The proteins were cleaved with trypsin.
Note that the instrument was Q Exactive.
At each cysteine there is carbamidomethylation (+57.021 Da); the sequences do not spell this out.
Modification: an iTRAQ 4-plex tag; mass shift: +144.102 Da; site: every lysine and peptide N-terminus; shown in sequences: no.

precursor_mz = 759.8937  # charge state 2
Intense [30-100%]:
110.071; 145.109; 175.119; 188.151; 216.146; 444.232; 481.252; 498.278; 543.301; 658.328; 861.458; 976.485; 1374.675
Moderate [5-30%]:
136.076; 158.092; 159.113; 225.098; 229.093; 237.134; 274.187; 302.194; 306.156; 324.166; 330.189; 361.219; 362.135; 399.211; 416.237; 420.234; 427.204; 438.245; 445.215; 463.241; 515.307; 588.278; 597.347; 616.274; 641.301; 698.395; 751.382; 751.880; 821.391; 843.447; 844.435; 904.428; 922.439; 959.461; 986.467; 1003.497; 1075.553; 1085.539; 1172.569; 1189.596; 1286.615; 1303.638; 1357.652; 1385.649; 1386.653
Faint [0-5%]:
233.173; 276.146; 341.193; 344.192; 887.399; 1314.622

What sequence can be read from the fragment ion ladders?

The 2+ precursor ion, m/z 759.8937, has neutral mass 1517.773 Da.

y ladder as read from the C-terminus, with water plus a proton (19.018) as the base:
y1 175.119: +156.101 = R
y2 274.187: +99.068 = V
y3 361.219: +87.032 = S
y4 498.278: +137.059 = H
y5 597.347: +99.069 = V
y6 698.395: +101.048 = T
y7 861.458: +163.063 = Y
y8 976.485: +115.027 = D
y9 1075.553: +99.068 = V
y10 1189.596: +114.043 = N
y11 1303.638: +114.042 = N
From the final y ion to the full peptide (MH+): 215.14 = A with the terminal +144.10

Reading the b ions from the N-terminus, with a proton (1.007) as the start:
b1 216.146: +215.139 = A with the terminal +144.10
b2 330.189: +114.043 = N
b3 444.232: +114.043 = N
b4 543.301: +99.069 = V
b5 658.328: +115.027 = D
b6 821.391: +163.063 = Y
b7 922.439: +101.048 = T

The sequence assigned to this spectrum is ANNVDYTVHSVR, and its computed mass is 1517.771 Da.

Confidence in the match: 99%
Fragment assignments: 110.071 [imm(H)] | 136.076 [imm(Y)] | 145.109 [intact tag] | 158.092 [y1-17] | 175.119 [y1] | 188.151 [a1] | 216.146 [b1] | 225.098 [int HS] | 229.093 [int NN] | 237.134 [int VH] | 274.187 [y2] | 302.194 [a2] | 306.156 [int VHS-18] | 324.166 [int VHS] | 330.189 [b2] | 344.192 [y3-17] | 361.219 [y3] | 416.237 [a3] | 427.204 [b3-17] | 444.232 [b3] | 481.252 [y4-17] | 498.278 [y4] | 515.307 [a4] | 543.301 [b4] | 597.347 [y5] | 641.301 [b5-17] | 658.328 [b5] | 698.395 [y6] | 751.382 [parent-17^2+] | 751.880 [parent-17^2+ M+1] | 821.391 [b6] | 843.447 [y7-18] | 844.435 [y7-17] | 861.458 [y7] | 904.428 [b7-18] | 922.439 [b7] | 959.461 [y8-17] | 976.485 [y8] | 1003.497 [b8-18] | 1075.553 [y9] | 1172.569 [y10-17] | 1189.596 [y10] | 1286.615 [y11-17] | 1303.638 [y11]